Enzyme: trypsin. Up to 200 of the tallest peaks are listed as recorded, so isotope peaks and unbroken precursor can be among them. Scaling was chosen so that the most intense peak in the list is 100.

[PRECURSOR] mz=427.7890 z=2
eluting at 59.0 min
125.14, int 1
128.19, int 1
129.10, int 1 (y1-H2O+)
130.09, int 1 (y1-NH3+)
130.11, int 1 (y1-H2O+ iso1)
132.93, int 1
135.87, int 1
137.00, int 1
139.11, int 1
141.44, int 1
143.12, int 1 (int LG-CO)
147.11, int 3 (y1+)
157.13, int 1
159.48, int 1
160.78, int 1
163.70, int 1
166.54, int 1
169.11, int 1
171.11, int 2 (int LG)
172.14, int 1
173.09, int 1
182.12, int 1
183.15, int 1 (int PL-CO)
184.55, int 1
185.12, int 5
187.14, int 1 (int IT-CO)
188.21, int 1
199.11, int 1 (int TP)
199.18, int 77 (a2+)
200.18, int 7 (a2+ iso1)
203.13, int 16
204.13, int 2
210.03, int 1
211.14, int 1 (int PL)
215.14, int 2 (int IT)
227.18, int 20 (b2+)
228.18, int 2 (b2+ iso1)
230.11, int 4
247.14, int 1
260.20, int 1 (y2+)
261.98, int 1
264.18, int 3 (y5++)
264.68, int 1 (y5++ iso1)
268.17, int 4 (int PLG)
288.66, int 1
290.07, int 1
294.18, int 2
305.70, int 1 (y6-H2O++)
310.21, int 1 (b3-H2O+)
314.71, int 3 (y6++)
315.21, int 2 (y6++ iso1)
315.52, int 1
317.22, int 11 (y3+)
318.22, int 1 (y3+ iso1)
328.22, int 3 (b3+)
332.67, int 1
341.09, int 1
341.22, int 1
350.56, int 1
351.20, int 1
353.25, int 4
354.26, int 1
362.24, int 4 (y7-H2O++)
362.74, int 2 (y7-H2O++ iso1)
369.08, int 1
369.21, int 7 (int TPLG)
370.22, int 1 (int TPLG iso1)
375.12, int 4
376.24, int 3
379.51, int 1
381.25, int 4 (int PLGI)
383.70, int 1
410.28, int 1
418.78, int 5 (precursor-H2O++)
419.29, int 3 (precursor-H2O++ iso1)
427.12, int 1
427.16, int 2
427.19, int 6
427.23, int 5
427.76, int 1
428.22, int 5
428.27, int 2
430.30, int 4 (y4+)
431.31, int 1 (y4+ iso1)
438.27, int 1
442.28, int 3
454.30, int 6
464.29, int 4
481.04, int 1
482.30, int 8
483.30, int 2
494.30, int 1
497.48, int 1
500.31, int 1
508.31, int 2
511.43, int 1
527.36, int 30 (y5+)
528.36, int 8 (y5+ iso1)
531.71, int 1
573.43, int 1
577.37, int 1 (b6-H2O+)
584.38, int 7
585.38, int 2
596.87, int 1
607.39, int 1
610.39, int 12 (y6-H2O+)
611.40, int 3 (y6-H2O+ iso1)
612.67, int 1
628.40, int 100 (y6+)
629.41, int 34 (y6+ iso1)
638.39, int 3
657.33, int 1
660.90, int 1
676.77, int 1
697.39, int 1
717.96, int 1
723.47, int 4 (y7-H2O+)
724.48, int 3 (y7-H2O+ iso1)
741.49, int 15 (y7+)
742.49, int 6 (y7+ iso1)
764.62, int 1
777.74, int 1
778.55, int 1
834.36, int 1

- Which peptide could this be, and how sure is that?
  1. LITPLGIK (confident, 99%)

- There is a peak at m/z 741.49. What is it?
  mz=741.49; ion=y7+; description=the last 7 residues (ITPLGIK), charge 1+

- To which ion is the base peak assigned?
  m/z 628.40: y6+, the last 6 residues (TPLGIK), charge 1+.